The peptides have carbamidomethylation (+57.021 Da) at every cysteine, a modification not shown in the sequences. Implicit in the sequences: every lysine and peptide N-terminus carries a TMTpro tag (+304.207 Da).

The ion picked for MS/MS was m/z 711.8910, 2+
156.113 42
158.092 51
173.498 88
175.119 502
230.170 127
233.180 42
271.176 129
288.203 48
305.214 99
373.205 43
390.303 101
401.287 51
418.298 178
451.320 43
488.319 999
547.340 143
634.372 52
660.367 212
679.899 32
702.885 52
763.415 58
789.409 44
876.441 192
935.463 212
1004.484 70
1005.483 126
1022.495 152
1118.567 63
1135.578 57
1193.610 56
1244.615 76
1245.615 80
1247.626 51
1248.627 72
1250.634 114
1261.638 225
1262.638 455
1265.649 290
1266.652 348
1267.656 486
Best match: LESEGDSLLR
Certainty: 0.99
Molecular formula: C54[13C]7H104N14[15N]2O22 | Monoisotopic mass: 1421.7687 Da | Error: -0.9 ppm | Share of listed intensity explained: 56% | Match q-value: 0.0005 | Protein: Protein transport protein Sec31A (Sec31a, Q9Z2Q1) | Residues: 676-685 | Protein's organism: Rattus norvegicus | Precursor neutral mass: 1421.767 Da
What each peak is:
156.113 42 n/a
158.092 51 y1-NH3
173.498 88 n/a
175.119 502 y1
230.170 127 n/a
233.180 42 n/a
271.176 129 y2-NH3
288.203 48 y2
305.214 99 tag ion
373.205 43 n/a
390.303 101 a1
401.287 51 y3
418.298 178 b1
451.320 43 n/a
488.319 999 y4
547.340 143 b2
634.372 52 b3
660.367 212 y6
679.899 32 n/a
702.885 52 parent-H2O 2+
763.415 58 b4
789.409 44 y7
876.441 192 y8
935.463 212 b6
1004.484 70 b7-H2O
1005.483 126 y9
1022.495 152 b7
1118.567 63 n/a
1135.578 57 b8
1193.610 56 n/a
1244.615 76 n/a
1245.615 80 n/a
1247.626 51 n/a
1248.627 72 n/a
1250.634 114 n/a
1261.638 225 n/a
1262.638 455 n/a
1265.649 290 n/a
1266.652 348 n/a
1267.656 486 n/a

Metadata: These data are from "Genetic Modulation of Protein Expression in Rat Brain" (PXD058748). Sample: Rattus norvegicus. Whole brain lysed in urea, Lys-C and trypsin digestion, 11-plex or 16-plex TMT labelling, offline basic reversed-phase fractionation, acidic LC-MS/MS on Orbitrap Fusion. Recorded for this sample: material: whole brain. The proteins had been digested by trypsin. Spectra were acquired by HCD fragmentation; the instrument was Orbitrap Fusion.